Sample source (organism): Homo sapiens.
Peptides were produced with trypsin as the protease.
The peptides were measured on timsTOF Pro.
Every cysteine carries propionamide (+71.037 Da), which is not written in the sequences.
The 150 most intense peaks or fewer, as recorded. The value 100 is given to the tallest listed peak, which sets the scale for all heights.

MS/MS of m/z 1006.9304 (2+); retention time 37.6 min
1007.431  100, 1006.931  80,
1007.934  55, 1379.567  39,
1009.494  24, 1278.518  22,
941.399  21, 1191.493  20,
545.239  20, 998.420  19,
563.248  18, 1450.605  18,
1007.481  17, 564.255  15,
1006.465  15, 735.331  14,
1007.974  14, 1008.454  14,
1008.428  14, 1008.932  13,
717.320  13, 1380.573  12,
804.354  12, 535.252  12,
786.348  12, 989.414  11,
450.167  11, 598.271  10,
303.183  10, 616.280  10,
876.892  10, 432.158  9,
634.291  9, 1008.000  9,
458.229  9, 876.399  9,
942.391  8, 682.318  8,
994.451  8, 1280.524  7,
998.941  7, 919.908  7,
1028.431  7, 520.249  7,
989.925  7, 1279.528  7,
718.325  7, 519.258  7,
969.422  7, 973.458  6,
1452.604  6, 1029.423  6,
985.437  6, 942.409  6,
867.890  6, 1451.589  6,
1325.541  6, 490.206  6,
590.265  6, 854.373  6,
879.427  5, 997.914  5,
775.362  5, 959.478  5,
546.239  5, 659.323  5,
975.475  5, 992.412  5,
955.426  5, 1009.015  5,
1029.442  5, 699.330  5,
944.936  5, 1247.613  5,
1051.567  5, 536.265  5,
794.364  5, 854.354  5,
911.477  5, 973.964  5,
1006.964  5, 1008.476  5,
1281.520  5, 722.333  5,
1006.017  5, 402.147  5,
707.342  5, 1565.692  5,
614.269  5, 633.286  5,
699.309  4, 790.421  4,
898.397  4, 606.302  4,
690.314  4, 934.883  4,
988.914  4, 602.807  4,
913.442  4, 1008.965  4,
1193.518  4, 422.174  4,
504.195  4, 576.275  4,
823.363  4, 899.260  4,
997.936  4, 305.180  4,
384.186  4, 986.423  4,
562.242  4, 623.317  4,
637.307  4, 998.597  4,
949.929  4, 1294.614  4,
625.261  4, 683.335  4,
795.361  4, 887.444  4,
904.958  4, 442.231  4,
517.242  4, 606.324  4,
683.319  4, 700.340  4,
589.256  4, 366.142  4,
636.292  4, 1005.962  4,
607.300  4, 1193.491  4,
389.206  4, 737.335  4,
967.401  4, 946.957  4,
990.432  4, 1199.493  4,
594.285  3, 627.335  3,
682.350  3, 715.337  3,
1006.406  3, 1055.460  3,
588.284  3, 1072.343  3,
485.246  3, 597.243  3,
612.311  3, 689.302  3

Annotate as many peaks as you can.
303.183: y2 +QR
519.258: y4 +TD
682.318: y5 +Y
854.373: y7 +GD
941.399: y8 +S
1028.431: y9 +S
1191.493: y10 +Y
1278.518: y11 +S
1379.567: y12 +T
1450.605: y13 +A
876.399: y16²⁺ +STL
919.908: y17²⁺ +S
450.167: b4
563.248: b5 +L
634.291: b6 +A
735.331: b7 +T
985.437: b9 +SY
867.890: y16-NH3²⁺
432.158: b4-H2O
545.239: b5-H2O
616.280: b6-H2O
717.320: b7-H2O
804.354: b8-H2O
422.174: a4
535.252: a5
707.342: a7
997.914: p-H2O²⁺
998.420: p-NH3²⁺
1006.931: p²⁺
389.206: int(SSTL)
546.239: b5-H2O iso1
683.319: y5 iso1
718.325: b7-H2O iso1
942.409: y8 iso1
1007.431: p²⁺ iso1
1007.934: p²⁺ iso2
1008.428: p²⁺ iso3
1029.442: y9 iso1
1279.528: y11 iso1
1280.524: y11 iso2
1281.520: y11 iso3
1380.573: y12 iso1

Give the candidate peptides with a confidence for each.
CSSTLATSYSSGDYTDQR (99%)